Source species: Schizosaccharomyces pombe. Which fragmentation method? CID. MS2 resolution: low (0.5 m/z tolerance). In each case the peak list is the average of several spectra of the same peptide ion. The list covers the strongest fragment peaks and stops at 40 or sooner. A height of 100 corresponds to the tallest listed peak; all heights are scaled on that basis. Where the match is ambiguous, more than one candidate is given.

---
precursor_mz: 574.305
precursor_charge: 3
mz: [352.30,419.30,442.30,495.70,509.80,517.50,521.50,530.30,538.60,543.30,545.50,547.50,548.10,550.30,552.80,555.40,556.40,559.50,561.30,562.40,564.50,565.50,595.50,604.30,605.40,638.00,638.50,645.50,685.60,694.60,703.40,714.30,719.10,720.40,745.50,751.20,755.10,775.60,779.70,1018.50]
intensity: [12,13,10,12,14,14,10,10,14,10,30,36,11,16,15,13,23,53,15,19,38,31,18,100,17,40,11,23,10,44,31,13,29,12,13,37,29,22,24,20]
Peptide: YGLIYHASLVGQANSK 0.99
Molecular formula: C78H121N21O23
Theoretical neutral mass: 1719.8944 Da
Explained intensity: 54%
Bond coverage: 8 of 15
From protein: Nucleolar protein 58 (nop58, Q9P7S7)
Residues: 339-354
Taxon: Schizosaccharomyces pombe
Order not shown by the fragments: H6-L9, G11-Q12, A13-K16
Annotation: 419.30: y4; 604.30: y6; 703.40: y7; 352.30: y7 2+; 556.40: y11 2+; 638.00: y12 2+; 694.60: y13 2+; 751.20: y14 2+; 779.70: y15 2+; 1018.50: b9; 509.80: b9 2+; 559.50: b10 2+; 530.30: y5-NH3; 550.30: b10-H2O 2+; 547.50: y5 or y11-H2O 2+; 605.40: y6 iso1